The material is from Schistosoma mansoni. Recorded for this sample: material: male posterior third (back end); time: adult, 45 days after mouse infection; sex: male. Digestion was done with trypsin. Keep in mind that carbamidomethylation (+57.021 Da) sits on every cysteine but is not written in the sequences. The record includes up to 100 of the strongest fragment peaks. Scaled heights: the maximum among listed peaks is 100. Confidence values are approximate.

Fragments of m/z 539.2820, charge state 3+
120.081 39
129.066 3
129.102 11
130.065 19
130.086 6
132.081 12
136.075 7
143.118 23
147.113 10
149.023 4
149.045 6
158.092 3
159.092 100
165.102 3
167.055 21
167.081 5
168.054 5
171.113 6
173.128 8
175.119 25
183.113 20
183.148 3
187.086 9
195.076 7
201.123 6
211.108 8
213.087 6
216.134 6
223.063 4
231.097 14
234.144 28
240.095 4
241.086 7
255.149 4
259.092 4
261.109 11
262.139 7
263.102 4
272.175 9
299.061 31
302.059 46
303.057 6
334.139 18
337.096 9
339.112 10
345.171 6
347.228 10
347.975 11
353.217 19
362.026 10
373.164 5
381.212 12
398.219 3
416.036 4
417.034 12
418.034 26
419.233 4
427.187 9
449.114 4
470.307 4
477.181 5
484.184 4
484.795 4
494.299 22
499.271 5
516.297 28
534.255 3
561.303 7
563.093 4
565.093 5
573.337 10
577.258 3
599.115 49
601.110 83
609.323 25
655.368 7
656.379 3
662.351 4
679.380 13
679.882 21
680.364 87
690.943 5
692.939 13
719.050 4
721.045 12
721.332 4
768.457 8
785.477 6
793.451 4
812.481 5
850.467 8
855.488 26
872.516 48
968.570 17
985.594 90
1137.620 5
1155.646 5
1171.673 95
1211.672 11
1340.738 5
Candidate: EEWWLSLRPLMR
Posterior probability: 90%
Chemical formula: C75H114N20O18S | Precursor mass error: -6.1 ppm | Intensity explained: 34% | Bond coverage: 7 of 11 | Precursor neutral mass: 1614.824 Da
Explained peaks: 158.09: y1-17, 159.09: immonium W, 175.12: y1, 231.10: a2, 259.09: b2, 470.31: int(LSLR), 499.27: y4-17, 516.30: y4, 655.37: y5-17, 679.38: y10^2, 679.88: y10^2 isotope, 768.46: y6-17, 785.48: y6, 855.49: y7-17, 872.52: y7, 968.57: y8-17, 985.59: y8, 1171.67: y9, 1340.74: y10-17